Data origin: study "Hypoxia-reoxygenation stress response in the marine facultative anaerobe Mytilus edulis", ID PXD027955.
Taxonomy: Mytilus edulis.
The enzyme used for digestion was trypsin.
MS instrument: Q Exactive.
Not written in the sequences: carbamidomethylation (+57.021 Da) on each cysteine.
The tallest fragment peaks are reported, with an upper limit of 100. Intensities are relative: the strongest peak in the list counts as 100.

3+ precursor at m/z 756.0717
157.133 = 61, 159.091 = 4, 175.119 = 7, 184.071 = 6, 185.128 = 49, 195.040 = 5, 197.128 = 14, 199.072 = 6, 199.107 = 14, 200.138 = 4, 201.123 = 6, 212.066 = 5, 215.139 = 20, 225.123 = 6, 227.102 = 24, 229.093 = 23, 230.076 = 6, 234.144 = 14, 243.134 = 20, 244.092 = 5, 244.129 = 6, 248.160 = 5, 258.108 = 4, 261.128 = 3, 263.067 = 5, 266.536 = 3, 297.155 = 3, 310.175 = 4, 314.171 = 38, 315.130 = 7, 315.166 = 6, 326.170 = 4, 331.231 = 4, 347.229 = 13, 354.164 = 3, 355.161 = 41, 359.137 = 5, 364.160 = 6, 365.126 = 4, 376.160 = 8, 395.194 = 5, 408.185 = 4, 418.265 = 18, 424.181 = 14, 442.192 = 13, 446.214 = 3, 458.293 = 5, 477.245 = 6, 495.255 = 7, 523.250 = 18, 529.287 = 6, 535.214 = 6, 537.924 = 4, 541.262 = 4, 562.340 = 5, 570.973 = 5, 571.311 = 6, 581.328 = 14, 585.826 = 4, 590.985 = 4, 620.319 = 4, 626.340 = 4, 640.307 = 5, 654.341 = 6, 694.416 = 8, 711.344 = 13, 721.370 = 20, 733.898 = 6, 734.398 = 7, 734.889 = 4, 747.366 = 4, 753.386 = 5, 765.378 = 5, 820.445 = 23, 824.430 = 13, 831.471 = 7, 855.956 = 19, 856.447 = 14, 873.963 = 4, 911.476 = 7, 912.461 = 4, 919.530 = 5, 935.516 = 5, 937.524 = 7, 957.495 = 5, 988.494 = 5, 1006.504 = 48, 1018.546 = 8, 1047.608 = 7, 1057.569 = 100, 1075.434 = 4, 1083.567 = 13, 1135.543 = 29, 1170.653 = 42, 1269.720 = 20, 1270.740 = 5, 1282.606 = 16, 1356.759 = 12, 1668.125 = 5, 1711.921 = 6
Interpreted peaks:
- 234.144: y2
- 347.229: y3
- 418.265: y4
- 581.328: y5
- 694.416: y6
- 831.471: y7
- 1057.569: y9
- 529.287: y9 2+
- 1170.653: y10
- 585.826: y10 2+
- 1269.720: y11
- 1356.759: y12
- 855.956: y15 2+
- 185.128: b2
- 314.171: b3
- 201.123: y4-NH3 2+
- 733.898: y13-H2O 2+
- 734.398: y13-NH3 2+
- 911.476: y16-H2O 2+
- 157.133: a2
- 297.155: internal-QSV-H2O
- 315.166: internal-QSV
- 355.161: internal-PEQ
- 364.160: internal-PEH
- 442.192: internal-PEQS
- 477.245: internal-LPEH
- 541.262: internal-PEQSV
- 640.307: internal-PEHLY
- 654.341: internal-PEQSVL
- 711.344: internal-PEHLYA
Candidate: AIEIEPEQSVLPEHLYALSK
How sure: 0.99
Lower-ranked matches: -
PTMs: none
Formula: C103H164N24O33
Explained intensity: 48%
From protein: IPO5 (MEDL_68270, A0A8S3VRB9)
Protein positions: 753-772
Taxon: Mytilus edulis
Measured neutral mass: 2265.193 Da